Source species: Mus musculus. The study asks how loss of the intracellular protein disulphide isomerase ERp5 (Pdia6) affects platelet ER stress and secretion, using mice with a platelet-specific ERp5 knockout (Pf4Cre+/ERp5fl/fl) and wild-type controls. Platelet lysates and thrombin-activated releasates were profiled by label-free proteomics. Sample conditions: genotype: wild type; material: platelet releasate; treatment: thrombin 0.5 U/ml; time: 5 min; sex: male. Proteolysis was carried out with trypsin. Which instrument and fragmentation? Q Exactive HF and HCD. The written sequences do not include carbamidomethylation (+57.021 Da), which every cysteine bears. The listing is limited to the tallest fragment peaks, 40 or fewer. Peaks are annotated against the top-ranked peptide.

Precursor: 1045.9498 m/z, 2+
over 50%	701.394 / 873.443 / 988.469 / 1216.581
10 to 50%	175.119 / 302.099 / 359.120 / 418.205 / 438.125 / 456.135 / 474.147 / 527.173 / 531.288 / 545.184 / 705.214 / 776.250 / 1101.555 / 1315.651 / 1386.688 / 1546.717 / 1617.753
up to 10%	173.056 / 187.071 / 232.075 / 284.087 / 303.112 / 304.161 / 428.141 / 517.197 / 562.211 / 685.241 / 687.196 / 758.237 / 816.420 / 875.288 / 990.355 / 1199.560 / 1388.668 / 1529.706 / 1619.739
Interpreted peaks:
ion	m/z
b2	173.056
y1	175.119
int. GE	187.071
int. AC	232.075
b3-H2O	284.087
b3	302.099
int. ACA	303.112
y2	304.161
b4	359.120
y3	418.205
b5-H2O	456.135
b5	474.147
b6-H2O	527.173
y4	531.288
b6	545.184
y6	701.394
b7	705.214
b8-H2O	758.237
b8	776.250
y7	816.420
y8	873.443
y9	988.469
b10	990.355
y10	1101.555
y11-NH3	1199.560
y11	1216.581
y12	1315.651
y13	1386.688
y14	1546.717
y15	1617.753
Proposed peptide: N[Deamidated]GEGDACAVDIDGDGILNER 99%
Modified residues: deamidation on N1; Calculated mass: 2089.8858 Da; Precursor error: -0.4 ppm; Share of listed intensity explained: 90%; Bonds covered: 17 of 19; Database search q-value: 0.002; Protein match: Thrombospondin-1 (Thbs1, P35441); Species: Mus musculus; Observed mass: 2089.885 Da; Order not shown by the fragments: N1-G2, G15-I16